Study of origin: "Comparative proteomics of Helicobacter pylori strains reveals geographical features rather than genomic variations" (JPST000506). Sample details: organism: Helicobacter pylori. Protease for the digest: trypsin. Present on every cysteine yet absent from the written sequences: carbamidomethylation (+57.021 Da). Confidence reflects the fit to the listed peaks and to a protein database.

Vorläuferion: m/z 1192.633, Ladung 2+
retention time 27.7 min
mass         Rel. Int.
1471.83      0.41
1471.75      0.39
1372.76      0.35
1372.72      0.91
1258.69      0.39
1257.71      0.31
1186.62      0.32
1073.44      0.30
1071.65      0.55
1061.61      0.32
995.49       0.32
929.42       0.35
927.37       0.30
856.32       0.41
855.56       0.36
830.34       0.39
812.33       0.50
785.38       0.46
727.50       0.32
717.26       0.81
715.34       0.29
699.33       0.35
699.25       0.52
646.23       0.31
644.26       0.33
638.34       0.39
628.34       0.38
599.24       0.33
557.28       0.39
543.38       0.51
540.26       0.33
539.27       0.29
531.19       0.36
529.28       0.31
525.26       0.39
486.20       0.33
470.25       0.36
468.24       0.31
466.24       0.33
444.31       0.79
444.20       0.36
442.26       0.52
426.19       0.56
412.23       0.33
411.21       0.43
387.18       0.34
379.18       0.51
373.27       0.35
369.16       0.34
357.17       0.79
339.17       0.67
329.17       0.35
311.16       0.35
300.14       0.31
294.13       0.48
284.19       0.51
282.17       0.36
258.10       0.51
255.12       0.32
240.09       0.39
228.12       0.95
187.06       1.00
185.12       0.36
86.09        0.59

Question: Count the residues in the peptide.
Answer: A total of 23 residues.

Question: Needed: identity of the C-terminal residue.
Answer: Lysine, symbol K.

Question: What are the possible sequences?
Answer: GLGEISVEQVDADDTQALVALIK (prob. 0.90)

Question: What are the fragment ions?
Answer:
m/z 1372.72: y13
m/z 357.17: b4
m/z 444.31: y4
m/z 339.17: b4-H2O
m/z 86.09: immonium L/I
m/z 1071.65: y10
m/z 442.26: a5
m/z 284.19: internal ALV
m/z 543.38: y5
m/z 785.38: b8
m/z 1471.83: y14
m/z 557.28: b6
m/z 638.34: b7-H2O
m/z 470.25: b5
m/z 444.20: internal SVEQ
m/z 855.56: y8
m/z 373.27: y3
m/z 387.18: internal GEIS
m/z 995.49: b10-NH3
m/z 1186.62: y11
m/z 727.50: y7
m/z 1257.71: y12
m/z 539.27: b6-H2O

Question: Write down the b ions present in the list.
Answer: b4, b5, b6 and b8.

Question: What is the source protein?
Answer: Saccharopine dehydrogenase family protein (HG562_07480, A0AAE7PD45, Helicobacter pylori), residues 51 to 73; it is shared, with other genes numbering 1.